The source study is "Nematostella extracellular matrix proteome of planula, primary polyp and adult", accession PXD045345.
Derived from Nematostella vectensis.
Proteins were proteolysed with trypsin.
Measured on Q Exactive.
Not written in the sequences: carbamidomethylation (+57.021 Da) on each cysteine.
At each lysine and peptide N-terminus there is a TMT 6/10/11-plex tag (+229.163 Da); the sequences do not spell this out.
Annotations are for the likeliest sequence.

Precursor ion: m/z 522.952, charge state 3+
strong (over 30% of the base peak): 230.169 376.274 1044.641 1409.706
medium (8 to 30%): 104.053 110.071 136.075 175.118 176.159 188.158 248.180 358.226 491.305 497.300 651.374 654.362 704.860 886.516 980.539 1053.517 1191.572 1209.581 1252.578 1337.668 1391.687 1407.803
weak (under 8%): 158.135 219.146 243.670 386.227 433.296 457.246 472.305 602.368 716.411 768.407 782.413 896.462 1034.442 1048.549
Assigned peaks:
376.27 y1
491.31 y2
654.36 y3
768.41 y4
1053.52 y7
358.23 b1
457.25 b6^2
1191.57 b8
497.30 b2-NH3
651.37 b4-NH3
782.41 b5-NH3
896.46 b6-NH3
104.05 imm. M
136.08 imm. Y
230.17 tag ion
Potential peptides: {"QRPGMNYDK": "99%"}
Calculated mass: 1565.8390 Da
Share of listed intensity explained: 39%
Bonds covered: 6 of 8
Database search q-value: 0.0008